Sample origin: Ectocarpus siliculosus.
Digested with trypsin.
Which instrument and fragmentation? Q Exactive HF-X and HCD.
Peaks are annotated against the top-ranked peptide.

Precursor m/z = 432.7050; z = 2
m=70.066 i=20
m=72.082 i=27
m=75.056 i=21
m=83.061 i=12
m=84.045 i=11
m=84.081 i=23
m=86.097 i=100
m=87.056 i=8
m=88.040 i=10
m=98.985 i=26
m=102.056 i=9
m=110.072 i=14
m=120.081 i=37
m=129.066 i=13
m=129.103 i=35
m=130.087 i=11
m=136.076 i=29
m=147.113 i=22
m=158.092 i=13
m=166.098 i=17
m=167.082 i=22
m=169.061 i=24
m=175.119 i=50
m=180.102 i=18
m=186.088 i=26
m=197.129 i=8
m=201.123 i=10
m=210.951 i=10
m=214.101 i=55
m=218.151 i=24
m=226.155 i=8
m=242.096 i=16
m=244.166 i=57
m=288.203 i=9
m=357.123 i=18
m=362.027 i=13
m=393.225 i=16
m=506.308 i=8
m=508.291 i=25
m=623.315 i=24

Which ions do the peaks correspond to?
175.12 = y1 | 288.20 = y2 | 508.29 = y4 | 357.12 = b3 | 158.09 = y1-17 | 84.05 = a1 | 86.10 = Imm-L/I | 87.06 = Imm-N | 136.08 = Imm-Y

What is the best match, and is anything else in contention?
[-17.0265]-QMNGYLR, high, 95%

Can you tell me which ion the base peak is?
For m/z 86.097, the assignment is Imm-L/I: the immonium ion of leucine or isoleucine.

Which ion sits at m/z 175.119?
The identity of the m/z 175.119 peak is y1: the last residue (R), charge 1+.

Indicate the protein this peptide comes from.
Pyruvate kinase (Esi_0349_0012, D7FYR2), residues 439 to 445.

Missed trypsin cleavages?
No missed sites.